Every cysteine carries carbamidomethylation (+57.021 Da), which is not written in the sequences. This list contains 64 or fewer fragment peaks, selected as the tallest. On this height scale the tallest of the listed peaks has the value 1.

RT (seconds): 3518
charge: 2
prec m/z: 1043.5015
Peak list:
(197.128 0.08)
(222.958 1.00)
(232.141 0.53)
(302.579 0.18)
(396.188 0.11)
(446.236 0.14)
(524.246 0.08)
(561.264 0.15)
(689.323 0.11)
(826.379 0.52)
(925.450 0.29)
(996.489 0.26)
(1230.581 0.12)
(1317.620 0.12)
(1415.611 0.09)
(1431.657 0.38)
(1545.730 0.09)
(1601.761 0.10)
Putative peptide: EINGAGINSSFAVHQDVDGR, probability 99%
PTMs: none; Formula: C87H136N28O32; Error: +0.4 ppm; Explained intensity: 67%; From protein: Ketol-acid reductoisomerase (KK1_024673, A0A151SEY7); Protein positions: 251-270; Protein's organism: Cajanus cajan; Precursor neutral mass: 2084.988 Da; Stretches of unproven order: E1-A5, G6-I7, S10-F11, V17-D18, G19-R20
Labelled peaks: y2 (232.141), b4-H2O (396.188), y4 (446.236), b6-H2O (524.246), y5 (561.264), y6 (689.323), y7 (826.379), y8 (925.450), y9 (996.489), y11 (1230.581), y12 (1317.620), y13 (1431.657), y15 (1601.761)

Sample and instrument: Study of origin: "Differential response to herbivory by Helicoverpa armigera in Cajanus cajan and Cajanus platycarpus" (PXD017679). The sample was taken from Cajanus cajan. Leaf proteomes of pod borer susceptible Cajanus cajan and resistant wild relative Cajanus platycarpus are compared after Helicoverpa armigera herbivory. The design likely includes control and herbivore-fed leaves at time points such as 96 h. Sample details: material: leaf. The protein sample was treated with trypsin for digestion. The data come from Q Exactive HF.